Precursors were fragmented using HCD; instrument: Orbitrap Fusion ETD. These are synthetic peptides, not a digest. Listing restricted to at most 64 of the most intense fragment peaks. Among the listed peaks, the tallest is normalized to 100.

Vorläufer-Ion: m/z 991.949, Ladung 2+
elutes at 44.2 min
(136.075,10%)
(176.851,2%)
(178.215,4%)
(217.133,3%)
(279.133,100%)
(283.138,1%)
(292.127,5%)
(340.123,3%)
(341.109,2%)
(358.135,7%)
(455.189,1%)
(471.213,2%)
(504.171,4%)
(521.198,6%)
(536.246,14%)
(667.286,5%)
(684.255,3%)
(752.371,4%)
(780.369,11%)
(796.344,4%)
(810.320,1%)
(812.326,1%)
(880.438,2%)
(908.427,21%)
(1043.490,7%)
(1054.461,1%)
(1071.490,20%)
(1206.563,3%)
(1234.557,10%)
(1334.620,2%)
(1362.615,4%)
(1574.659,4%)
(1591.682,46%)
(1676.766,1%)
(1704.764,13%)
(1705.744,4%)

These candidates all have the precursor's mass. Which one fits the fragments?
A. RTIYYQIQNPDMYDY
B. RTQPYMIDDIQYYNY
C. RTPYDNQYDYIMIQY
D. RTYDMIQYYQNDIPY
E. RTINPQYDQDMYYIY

Option: D; peptide: RTYDMIQYYQNDIPY. Matched b and y ions per candidate: 0 for A, 0 for B, 0 for C, 11 for D and 1 for E.

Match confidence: 99%
Peak annotations:
y2+: 279.133
b4+: 536.246
b5+: 667.286
b6+: 780.369
b7+: 908.427
b8+: 1071.490
b9+: 1234.557
b10+: 1362.615
b12+: 1591.682
b12++: 796.344
b13+: 1704.764
b8-NH3+: 1054.461
b12-NH3+: 1574.659
a6+: 752.371
a7+: 880.438
a8+: 1043.490
a9+: 1206.563
a10+: 1334.620
a13+: 1676.766
int QY: 292.127
int QND: 358.135
int QYY: 455.189
int YQND: 521.198
imm(Y): 136.075